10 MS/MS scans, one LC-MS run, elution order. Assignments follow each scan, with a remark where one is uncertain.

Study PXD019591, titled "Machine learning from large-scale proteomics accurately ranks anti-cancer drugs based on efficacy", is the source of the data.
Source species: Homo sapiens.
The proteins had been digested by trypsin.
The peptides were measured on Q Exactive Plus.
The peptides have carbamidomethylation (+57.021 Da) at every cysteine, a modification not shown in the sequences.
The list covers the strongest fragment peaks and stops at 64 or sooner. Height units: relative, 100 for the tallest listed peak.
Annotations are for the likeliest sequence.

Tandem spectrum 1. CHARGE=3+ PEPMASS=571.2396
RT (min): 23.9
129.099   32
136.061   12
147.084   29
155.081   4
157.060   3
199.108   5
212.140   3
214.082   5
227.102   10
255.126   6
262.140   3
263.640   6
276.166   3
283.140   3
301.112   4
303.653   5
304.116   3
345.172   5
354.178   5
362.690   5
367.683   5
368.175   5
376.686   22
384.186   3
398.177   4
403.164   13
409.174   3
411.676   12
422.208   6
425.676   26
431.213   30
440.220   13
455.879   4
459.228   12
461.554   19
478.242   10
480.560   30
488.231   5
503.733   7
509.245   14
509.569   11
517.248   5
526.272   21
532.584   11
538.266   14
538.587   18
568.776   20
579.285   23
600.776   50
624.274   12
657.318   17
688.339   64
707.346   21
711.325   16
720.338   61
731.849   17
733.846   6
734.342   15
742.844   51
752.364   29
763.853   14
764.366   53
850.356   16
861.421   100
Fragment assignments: 262.140 is y2, 409.174 is y3, 850.356 is y7, 425.676 is y7²⁺, 503.733 is y8²⁺, 600.776 is y10²⁺, 657.318 is y11²⁺, 568.776 is y10-CH4SO²⁺, 720.338 is y13-H3PO4²⁺, 763.853 is y14-H3PO4²⁺, 157.060 is b2-H2O, 214.082 is b3-H2O, 301.112 is b4-H3PO4, 764.366 is b8-H3PO4, 861.421 is b9-H3PO4, 431.213 is b9-H3PO4²⁺, 538.587 is p-H3PO4³⁺
Ranked matches:
  SSGS[Phospho]LGHRPSQEM[Oxidation]DK (90%)
  SS[Phospho]GSLGHRPSQEM[Oxidation]DK (5%)
The site of the modification is ambiguous.

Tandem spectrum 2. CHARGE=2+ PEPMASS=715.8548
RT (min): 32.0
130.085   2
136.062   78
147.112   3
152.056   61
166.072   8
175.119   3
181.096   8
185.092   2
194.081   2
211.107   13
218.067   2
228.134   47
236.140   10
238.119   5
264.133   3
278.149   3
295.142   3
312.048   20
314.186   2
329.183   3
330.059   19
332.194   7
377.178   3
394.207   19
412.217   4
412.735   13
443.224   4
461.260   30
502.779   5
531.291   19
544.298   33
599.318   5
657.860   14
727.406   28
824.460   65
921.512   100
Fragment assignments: 147.112 is y1, 332.194 is y3, 727.406 is y7, 824.460 is y8, 412.735 is y8²⁺, 921.512 is y9, 461.260 is y9²⁺, 228.134 is b2, 329.183 is b3, 130.085 is y1-NH3, 443.224 is y4-NH3, 502.779 is y10-H3PO4²⁺, 211.107 is b2-NH3, 412.217 is b4-H3PO4
Ranked matches:
  VQTT[Phospho]PPPAVQGQK (98%)

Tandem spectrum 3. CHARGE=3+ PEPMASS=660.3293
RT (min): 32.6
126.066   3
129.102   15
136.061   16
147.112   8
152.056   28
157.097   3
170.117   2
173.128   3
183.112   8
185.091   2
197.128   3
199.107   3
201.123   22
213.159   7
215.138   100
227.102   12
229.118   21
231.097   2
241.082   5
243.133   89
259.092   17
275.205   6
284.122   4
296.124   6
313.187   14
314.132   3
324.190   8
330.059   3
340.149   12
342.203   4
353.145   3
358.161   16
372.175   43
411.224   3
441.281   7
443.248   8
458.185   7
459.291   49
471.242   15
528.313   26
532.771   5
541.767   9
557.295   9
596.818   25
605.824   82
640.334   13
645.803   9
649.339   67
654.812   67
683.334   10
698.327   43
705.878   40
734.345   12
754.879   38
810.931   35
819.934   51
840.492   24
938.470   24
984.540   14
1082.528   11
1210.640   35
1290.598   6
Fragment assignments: 147.112 is y1, 275.205 is y2, 459.291 is y4, 938.470 is y8, 1082.528 is y10, 541.767 is y10²⁺, 654.812 is y12²⁺, 698.327 is y13²⁺, 243.133 is b2, 372.175 is b3, 471.242 is b4, 129.102 is y1-H2O, 441.281 is y4-H2O, 528.313 is y5-H3PO4, 840.492 is y8-H3PO4, 984.540 is y10-H3PO4, 557.295 is y11-H3PO4²⁺, 1210.640 is y12-H3PO4, 1290.598 is y12-H2O, 605.824 is y12-H3PO4²⁺, 645.803 is y12-H2O²⁺, 649.339 is y13-H3PO4²⁺, 705.878 is y14-H3PO4²⁺, 819.934 is y16-H3PO4²⁺, 215.138 is a2, 443.248 is a4, 157.097 is SP-CO internal, 173.128 is LS-CO internal, 183.112 is LS-H2O internal, 185.091 is SP internal, 199.107 is PE-CO internal, 201.123 is LS internal, 213.159 is VL internal, 227.102 is PE internal, 229.118 is EV internal, 231.097 is EE-CO internal, 241.082 is EE-H2O internal, 259.092 is EE internal, 284.122 is PEG internal, 296.124 is SPE-H2O internal, 313.187 is PSK internal, 314.132 is SPE internal, 324.190 is EVL-H2O internal, 340.149 is EEV-H2O internal, 342.203 is EVL internal, 358.161 is EEV internal
Ranked matches:
  IEEVLSPEGSPSKS[Phospho]PSKK (95%)

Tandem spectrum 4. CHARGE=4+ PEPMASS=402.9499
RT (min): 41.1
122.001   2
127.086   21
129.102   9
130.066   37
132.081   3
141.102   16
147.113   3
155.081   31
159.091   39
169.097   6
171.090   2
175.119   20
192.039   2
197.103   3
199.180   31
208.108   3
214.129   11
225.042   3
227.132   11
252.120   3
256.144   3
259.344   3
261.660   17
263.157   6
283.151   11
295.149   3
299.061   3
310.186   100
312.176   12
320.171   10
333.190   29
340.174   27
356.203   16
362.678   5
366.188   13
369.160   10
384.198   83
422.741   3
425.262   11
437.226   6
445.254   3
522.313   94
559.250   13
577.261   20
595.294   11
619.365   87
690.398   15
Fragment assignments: 175.119 is y1, 312.176 is y2, 425.262 is y3, 522.313 is y4, 261.660 is y4²⁺, 619.365 is y5, 310.186 is y5²⁺, 690.398 is y6, 263.157 is y7³⁺, 422.741 is y8²⁺, 214.129 is b2, 295.149 is y2-NH3, 197.103 is b2-NH3, 283.151 is b3-H2O, 384.198 is b4-H3PO4, 362.678 is b7-H3PO4²⁺, 127.086 is GP-CO internal, 141.102 is PA-CO internal, 155.081 is GP internal, 169.097 is PA internal, 445.254 is PPLH internal, 159.091 is immonium W
Ranked matches:
  RGST[Phospho]PWGPAPPLHR (55%)
  RGS[Phospho]TPWGPAPPLHR (45%)
The site of the modification is ambiguous.

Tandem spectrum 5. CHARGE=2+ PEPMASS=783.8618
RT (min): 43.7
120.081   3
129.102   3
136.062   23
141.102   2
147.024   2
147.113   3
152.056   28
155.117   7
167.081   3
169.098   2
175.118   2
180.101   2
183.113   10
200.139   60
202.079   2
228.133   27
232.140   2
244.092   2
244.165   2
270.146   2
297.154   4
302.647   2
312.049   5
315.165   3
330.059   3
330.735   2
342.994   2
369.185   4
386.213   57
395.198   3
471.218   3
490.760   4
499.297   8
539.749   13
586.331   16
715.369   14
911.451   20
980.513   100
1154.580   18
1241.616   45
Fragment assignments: 175.118 is y1, 232.140 is y2, 386.213 is y4, 499.297 is y5, 586.331 is y6, 715.369 is y7, 539.749 is y10²⁺, 228.133 is b2, 315.165 is b3, 369.185 is y4-NH3, 980.513 is y10-H3PO4, 490.760 is y10-H3PO4²⁺, 1154.580 is y12-H3PO4, 1241.616 is y13-H3PO4, 297.154 is b3-H2O, 471.218 is b5-H2O, 200.139 is a2
Ranked matches:
  NISSSPS[Phospho]VESLPGGR (99%)

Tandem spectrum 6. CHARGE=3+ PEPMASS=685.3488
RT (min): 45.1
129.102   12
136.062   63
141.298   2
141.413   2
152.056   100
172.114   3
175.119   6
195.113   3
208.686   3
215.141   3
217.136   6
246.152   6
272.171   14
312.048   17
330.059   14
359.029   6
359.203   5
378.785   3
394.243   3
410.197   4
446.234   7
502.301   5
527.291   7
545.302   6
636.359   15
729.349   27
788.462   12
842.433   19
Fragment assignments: 175.119 is y1, 272.171 is y2, 359.203 is y3, 446.234 is y4, 545.302 is y5, 394.243 is b4, 246.152 is b5²⁺, 788.462 is b8, 527.291 is y5-H2O, 729.349 is y7-H3PO4, 842.433 is y8-H3PO4, 502.301 is PPPPI internal
Ranked matches:
  KAPPPPISPTQLS[Phospho]DVSSPR (98%)

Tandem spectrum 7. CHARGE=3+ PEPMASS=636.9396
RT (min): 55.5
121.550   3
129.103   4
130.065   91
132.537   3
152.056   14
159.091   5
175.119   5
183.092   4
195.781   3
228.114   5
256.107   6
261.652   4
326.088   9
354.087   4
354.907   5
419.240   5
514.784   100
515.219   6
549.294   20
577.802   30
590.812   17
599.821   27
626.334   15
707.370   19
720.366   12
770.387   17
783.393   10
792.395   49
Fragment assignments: 175.119 is y1, 419.240 is y3, 514.784 is y9²⁺, 354.087 is b2, 549.294 is y10-H3PO4²⁺, 599.821 is y11-H3PO4²⁺, 256.107 is b2-H3PO4, 515.219 is b5-H3PO4, 326.088 is a2, 159.091 is immonium W
Ranked matches:
  S[Phospho]WSTATS[Phospho]PLGGERPFR (85%)

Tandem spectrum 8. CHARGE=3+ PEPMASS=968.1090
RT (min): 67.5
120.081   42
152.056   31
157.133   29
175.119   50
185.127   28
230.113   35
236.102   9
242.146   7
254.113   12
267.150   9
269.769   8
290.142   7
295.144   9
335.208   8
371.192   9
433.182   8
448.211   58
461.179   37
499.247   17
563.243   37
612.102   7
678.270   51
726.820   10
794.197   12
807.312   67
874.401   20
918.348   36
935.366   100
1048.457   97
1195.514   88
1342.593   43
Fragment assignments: 175.119 is y1, 290.142 is y2, 448.211 is y4, 563.243 is y5, 678.270 is y6, 807.312 is y7, 935.366 is y8, 1048.457 is y9, 1195.514 is y10, 1342.593 is y11, 185.127 is b2, 874.401 is b8, 918.348 is y8-NH3, 726.820 is y12-H2O²⁺, 157.133 is a2, 230.113 is TQ internal, 267.150 is FF-CO internal, 295.144 is FF internal, 371.192 is LQE internal, 461.179 is PS[Phospho]PV internal, 499.247 is PSSVQ internal, 120.081 is immonium F
Ranked matches:
  ALTQPS[Phospho]PVSTPSSVQFFLQEDDSADR (65%)
  ALT[Phospho]QPSPVSTPSSVQFFLQEDDSADR (10%)
  ALTQPSPVST[Phospho]PSSVQFFLQEDDSADR (5%)
The site of the modification is ambiguous.

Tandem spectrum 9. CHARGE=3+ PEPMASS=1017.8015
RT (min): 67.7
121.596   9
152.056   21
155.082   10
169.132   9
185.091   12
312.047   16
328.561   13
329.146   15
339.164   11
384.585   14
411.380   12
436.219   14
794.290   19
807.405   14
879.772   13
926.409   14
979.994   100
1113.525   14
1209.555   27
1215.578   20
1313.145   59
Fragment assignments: 1209.555 is y10, 979.994 is y16²⁺, 185.091 is b2, 329.146 is b4, 926.409 is b11, 1313.145 is y24-H3PO4²⁺, 155.082 is PG internal, 339.164 is PGSP internal
Ranked matches:
  SPGSPVGEGTGS[Phospho]PPKWQIGEQEFEALMR (50%)
  SPGSPVGEGT[Phospho]GSPPKWQIGEQEFEALMR (10%)
The site of the modification is ambiguous.

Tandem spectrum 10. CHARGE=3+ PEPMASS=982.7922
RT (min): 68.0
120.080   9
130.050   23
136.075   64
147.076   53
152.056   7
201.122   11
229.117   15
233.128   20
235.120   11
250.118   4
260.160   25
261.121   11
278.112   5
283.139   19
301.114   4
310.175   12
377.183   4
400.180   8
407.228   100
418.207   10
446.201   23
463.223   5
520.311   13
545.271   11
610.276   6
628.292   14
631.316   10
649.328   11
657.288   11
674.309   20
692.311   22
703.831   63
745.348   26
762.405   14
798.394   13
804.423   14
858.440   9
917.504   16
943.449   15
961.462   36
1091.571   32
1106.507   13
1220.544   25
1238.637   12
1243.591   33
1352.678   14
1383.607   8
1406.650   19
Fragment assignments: 310.175 is y2, 407.228 is y3, 520.311 is y4, 229.117 is b2, 463.223 is b4, 649.328 is b6, 762.405 is b7, 1106.507 is b10, 1220.544 is b11, 1383.607 is b12, 692.311 is b12²⁺, 147.076 is y2-NH3²⁺, 804.423 is y8-H3PO4, 917.504 is y9-H3PO4, 1091.571 is y11-H3PO4, 1238.637 is y12-H3PO4, 1352.678 is y13-H3PO4, 631.316 is b6-H2O, 201.122 is a2, 233.128 is PY-CO internal, 235.120 is PH internal, 250.118 is NY-CO internal, 261.121 is PY internal, 278.112 is NY internal, 120.080 is immonium F, 136.075 is immonium Y
Ranked matches:
  DLPHSVIDNDNYLNFSSLSS[Phospho]GALPYK (50%)
  DLPHSVIDNDNYLNFSSLS[Phospho]SGALPYK (45%)
The site of the modification is ambiguous.